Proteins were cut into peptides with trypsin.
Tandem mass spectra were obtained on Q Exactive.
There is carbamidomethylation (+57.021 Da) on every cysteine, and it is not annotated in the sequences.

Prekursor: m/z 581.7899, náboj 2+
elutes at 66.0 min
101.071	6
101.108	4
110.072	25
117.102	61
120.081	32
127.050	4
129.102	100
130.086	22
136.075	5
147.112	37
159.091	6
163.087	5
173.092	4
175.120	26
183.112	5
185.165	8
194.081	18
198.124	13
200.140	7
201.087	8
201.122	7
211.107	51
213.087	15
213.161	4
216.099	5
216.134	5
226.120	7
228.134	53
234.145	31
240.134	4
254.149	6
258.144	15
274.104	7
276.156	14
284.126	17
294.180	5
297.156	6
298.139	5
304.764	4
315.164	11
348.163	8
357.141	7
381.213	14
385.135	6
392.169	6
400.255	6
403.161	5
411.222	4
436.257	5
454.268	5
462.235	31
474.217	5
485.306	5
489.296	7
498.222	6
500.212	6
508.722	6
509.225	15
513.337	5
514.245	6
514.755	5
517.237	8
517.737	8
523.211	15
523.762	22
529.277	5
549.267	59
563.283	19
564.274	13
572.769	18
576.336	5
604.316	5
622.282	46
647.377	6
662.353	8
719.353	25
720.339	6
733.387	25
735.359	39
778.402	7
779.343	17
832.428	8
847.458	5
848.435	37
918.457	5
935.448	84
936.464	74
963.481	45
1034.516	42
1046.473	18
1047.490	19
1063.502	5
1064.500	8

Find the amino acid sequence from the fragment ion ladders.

Taking the precursor at m/z 581.7899 with its charge of 2+, we get a neutral mass of 1161.565 Da.

y ladder as read from the C-terminus, with water plus a proton (19.018) as the base:
y1 147.112: +128.094 = K
y2 276.156: +129.044 = E
y3 462.235: +186.079 = W
y4 549.267: +87.032 = S
y5 662.353: +113.086 = L/I
y6 733.387: +71.034 = A
y8 935.448: +202.061 = a gap consistent with A + M, or D + S
y9 1063.502: +128.054 = Q
Whole peptide (MH+) minus the last y ion: 99.07 = V

Reading the b ions from the N-terminus, with a proton (1.007) as the start:
b2 228.134: +227.127 = a gap consistent with A + R, or L/I + N, or Q + V
b3 315.164: +87.030 = S

Across the two ladders, b 315.164 to the complement of y 733.387: 115.03 = D

The matched peptide reads VQSDAISWEK and has a calculated mass of 1161.567 Da. The ladders do not distinguish L from I.

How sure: 0.99
Identified fragments:
| m/z | ion |
|---|---|
| 147.112 | y1 |
| 276.156 | y2 |
| 462.235 | y3 |
| 549.267 | y4 |
| 662.353 | y5 |
| 733.387 | y6 |
| 935.448 | y8 |
| 1063.502 | y9 |
| 228.134 | b2 |
| 315.164 | b3 |
| 129.102 | y1-H2O |
| 130.086 | y1-NH3 |
| 258.144 | y2-H2O |
| 1046.473 | y9-NH3 |
| 211.107 | b2-NH3 |
| 297.156 | b3-H2O |
| 298.139 | b3-NH3 |
| 200.140 | a2 |
| 274.104 | internal SDA |
| 403.161 | internal SWE |
| 101.071 | Q immonium |
| 101.108 | K immonium |
| 159.091 | W immonium |